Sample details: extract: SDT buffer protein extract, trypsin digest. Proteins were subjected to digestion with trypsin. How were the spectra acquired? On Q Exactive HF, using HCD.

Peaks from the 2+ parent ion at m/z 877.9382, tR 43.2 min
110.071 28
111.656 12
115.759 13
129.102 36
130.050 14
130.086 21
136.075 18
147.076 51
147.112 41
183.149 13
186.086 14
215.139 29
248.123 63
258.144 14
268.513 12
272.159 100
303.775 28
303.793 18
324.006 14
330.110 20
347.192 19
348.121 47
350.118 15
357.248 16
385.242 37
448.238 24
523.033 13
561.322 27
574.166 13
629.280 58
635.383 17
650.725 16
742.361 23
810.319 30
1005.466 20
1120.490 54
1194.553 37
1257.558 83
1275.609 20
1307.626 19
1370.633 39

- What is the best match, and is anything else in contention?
  1) SALILHDDDVDITAEK | 90%

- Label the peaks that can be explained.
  [(110.071, "imm(H)"), (129.102, "y1-H2O"), (130.086, "y1-NH3"), (147.112, "y1"), (215.139, "int IT"), (258.144, "y2-H2O"), (272.159, "b3"), (347.192, "y3"), (357.248, "a4"), (385.242, "b4"), (448.238, "y4"), (561.322, "y5"), (629.280, "y11 2+"), (635.383, "b6"), (742.361, "y13 2+"), (1005.466, "y9"), (1120.490, "y10"), (1194.553, "b11"), (1257.558, "y11"), (1307.626, "b12"), (1370.633, "y12")]

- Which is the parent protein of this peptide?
  Large ribosomal subunit protein P1 (LOC116286508, A0A6P8H8Z8, Actinia tenebrosa), residues 12 to 27.